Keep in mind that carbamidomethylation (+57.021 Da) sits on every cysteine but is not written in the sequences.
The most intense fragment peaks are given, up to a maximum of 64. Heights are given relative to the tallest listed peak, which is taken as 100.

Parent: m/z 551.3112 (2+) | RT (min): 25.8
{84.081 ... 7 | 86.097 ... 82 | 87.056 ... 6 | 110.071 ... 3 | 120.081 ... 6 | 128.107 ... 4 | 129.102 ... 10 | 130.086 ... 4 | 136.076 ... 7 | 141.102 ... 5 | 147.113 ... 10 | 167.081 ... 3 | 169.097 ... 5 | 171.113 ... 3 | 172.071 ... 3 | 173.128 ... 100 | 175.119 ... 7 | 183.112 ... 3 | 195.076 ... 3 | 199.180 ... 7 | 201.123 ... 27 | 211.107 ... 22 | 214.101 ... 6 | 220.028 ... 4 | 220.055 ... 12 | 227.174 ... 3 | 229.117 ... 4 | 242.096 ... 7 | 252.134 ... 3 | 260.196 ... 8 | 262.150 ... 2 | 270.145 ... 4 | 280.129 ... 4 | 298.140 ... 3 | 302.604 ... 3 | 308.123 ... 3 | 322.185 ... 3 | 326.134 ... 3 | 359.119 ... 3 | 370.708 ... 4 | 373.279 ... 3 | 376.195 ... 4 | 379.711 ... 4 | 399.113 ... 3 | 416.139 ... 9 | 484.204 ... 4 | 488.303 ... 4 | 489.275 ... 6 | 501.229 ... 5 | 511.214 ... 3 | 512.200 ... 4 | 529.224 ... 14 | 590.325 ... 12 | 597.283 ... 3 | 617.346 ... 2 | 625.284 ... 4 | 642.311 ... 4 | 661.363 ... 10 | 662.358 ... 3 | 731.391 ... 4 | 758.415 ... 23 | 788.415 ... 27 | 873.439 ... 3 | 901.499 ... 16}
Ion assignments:
mz,ion
147.113,y1 +K
260.196,y2 +I
373.279,y3 +I
488.303,y4 +D
617.346,y5 +E
731.391,y6 +N
788.415,y7 +G
901.499,y8 +I
201.123,b2 +SI
129.102,y1-H2O
130.086,y1-NH3
183.112,b2-H2O
597.283,b6-NH3
173.128,a2
171.113,IG internal
172.071,GN internal
199.180,II-CO internal
227.174,II internal
229.117,DI internal
359.119,NED internal
416.139,GNED internal
84.081,Imm-K-NH3
86.097,Imm-L/I
87.056,Imm-N
ID: SIIGNEDIIK (confidence 0.99)
Calculated monoisotopic mass: 1100.6077 Da
Precursor mass error: +0.1 ppm
Cleavages seen: 8 of 9
Protein match: Heat shock protein 101 (PF3D7_1116800, Q8IIJ8)
Residues: 602-611
Protein's organism: Plasmodium falciparum

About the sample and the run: Species sampled: Plasmodium falciparum 3D7. Recorded for this sample: material: parasite lysate (asexual erythrocytic stages); genotype: PfCullin-1 GFP knock-in; treatment: GFP-Trap immunoprecipitation; time: asynchronous culture; medium: RPMI 1640-albumax with human erythrocytes; extract: GFP-Trap eluate, in-gel tryptic digest. The proteins had been digested by trypsin. The fragmentation method was HCD, and the measurements were made on Q Exactive HF.